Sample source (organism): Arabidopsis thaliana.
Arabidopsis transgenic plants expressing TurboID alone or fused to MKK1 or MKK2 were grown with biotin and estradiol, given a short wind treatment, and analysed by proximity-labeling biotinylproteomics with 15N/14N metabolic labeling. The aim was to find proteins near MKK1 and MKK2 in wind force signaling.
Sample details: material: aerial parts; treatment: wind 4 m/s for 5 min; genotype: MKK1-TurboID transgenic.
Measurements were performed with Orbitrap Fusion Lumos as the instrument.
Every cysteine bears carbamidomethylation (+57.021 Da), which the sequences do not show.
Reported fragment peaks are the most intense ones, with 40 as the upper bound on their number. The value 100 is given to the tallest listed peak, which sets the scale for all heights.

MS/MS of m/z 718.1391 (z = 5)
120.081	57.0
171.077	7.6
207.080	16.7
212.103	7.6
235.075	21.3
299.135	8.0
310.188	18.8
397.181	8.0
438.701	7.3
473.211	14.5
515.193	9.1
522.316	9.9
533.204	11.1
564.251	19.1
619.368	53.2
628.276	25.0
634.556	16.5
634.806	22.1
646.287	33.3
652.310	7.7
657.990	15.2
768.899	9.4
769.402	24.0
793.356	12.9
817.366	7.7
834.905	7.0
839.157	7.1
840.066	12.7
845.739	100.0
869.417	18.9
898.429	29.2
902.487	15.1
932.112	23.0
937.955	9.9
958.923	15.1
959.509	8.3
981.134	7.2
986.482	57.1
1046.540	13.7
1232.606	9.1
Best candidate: unidentified
Measured neutral mass: 3585.659 Da